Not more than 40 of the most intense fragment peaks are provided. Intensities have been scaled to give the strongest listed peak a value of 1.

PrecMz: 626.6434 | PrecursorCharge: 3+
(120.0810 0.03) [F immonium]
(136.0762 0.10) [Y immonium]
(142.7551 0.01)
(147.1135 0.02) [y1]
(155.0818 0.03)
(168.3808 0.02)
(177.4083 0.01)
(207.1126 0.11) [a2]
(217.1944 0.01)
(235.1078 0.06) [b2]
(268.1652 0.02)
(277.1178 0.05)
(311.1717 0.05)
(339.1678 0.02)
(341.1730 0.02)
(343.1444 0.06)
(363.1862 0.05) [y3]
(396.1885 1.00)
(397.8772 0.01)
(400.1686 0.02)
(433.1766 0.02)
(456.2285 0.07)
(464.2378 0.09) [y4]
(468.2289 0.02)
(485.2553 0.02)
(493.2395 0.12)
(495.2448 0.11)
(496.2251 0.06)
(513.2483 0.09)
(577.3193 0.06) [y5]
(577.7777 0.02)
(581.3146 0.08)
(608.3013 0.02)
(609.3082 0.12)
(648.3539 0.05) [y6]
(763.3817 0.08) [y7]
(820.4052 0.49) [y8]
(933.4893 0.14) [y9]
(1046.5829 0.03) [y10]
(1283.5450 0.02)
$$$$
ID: AYFEYSALLGDALTSEK
Probability correct: 0.99
Modified residues: none
Molecular formula: C86H128N18O29
Calculated mass: 1876.9095 Da
Share of listed intensity explained: 38%
Protein match: BRISC and BRCA1-A complex member 2 (LOC113495474, A0A7E5VP06)
Taxon: Trichoplusia ni

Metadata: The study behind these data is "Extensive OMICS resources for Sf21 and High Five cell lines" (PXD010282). Species in the dataset: Spodoptera frugiperda and Trichoplusia ni. Protein digestion was performed with trypsin. Charge deconvolution was applied to those fragments whose charge was readable.